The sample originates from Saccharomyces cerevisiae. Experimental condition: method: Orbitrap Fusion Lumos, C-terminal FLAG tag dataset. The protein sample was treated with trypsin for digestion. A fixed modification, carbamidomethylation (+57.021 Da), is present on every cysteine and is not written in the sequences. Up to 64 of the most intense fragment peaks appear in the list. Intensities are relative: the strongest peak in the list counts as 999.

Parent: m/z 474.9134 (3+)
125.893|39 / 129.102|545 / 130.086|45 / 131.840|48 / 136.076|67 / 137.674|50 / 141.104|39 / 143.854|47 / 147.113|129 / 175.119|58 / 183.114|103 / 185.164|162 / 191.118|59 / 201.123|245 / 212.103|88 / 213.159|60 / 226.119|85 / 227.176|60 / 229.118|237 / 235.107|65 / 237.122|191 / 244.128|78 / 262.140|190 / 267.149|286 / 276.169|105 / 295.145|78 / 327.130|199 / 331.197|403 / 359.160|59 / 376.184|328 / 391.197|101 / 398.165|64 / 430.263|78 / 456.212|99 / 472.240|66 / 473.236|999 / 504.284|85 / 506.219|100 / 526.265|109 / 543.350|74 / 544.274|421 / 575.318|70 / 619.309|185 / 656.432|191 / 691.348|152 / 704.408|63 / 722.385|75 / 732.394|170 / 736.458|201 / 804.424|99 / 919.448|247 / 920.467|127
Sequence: LDFKDLFAPNDK
Confidence: high
Elemental formula: C66H99N15O20 | Calculated mass: 1421.7191 Da | Bond coverage: 9 of 11 | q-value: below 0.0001 | Source protein: Nucleoporin NUP170 (NUP170, P38181) | Organism: Saccharomyces cerevisiae | Neutral mass: 1421.718 Da | Order taken from the database: L1-D2, P9-N10
Fragment ions: 147.113: y1, 262.140: y2, 473.236: y4, 237.122: y4++, 544.274: y5, 691.348: y6, 804.424: y7, 919.448: y8, 229.118: b2, 376.184: b3, 504.284: b4, 619.309: b5, 732.394: b6, 129.102: y1-H2O, 130.086: y1-NH3, 244.128: y2-H2O, 359.160: y3-NH3, 456.212: y4-NH3, 526.265: y5-H2O, 201.123: a2, 212.103: internal PN, 276.169: internal FK, 327.130: internal PND, 391.197: internal DFK, 398.165: internal APND
Likely also present: FFLLVPSK [z=2] - 295.145: b2, 331.197: y3, 430.263: y4, 543.350: y5, 656.432: y6